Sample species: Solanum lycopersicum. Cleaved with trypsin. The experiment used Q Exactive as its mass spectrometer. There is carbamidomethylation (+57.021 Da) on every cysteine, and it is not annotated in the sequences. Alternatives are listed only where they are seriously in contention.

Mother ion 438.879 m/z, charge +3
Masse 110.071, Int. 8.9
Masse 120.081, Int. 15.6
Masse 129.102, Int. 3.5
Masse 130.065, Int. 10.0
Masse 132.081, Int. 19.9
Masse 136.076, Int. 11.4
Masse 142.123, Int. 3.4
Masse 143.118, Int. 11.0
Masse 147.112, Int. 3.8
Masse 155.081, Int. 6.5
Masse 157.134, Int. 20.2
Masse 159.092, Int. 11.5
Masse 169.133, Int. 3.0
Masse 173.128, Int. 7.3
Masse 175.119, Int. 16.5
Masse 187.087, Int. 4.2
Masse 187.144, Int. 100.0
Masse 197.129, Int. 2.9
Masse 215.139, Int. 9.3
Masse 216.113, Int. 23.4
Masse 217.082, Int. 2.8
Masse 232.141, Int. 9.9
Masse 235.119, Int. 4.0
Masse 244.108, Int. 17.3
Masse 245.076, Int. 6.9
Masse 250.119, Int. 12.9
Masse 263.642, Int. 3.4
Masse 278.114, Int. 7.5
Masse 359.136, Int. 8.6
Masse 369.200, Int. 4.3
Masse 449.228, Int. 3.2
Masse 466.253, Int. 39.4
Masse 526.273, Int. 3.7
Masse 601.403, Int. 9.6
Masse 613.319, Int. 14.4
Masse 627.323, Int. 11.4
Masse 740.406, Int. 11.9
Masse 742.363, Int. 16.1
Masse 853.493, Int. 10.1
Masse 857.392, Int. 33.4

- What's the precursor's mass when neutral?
  1313.615 Da, calculated as (m/z − 1.00728) × 3.

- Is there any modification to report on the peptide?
  No, there is none to report.

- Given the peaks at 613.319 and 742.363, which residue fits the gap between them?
  A difference of 129.044 is observed; it matches glutamate (E), residue mass 129.043.

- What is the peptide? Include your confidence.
  TIGWDEFPHGR (secure)

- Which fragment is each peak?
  {"110.07": "immonium H", "120.08": "immonium F", "159.09": "immonium W", "175.12": "y1", "187.14": "a2", "197.13": "b2-H2O", "215.14": "b2", "216.11": "internal-GW-CO", "217.08": "internal-DE-CO", "232.14": "y2", "235.12": "internal-PH", "244.11": "internal-GW", "245.08": "internal-DE", "359.14": "internal-GWD", "369.20": "y3", "449.23": "y4-NH3", "466.25": "y4", "613.32": "y5", "742.36": "y6", "857.39": "y7"}
Probably mixed in: AINYLLTHVDR (3+), giving y4 526.27, y5 627.32, y6 740.41, y7 853.49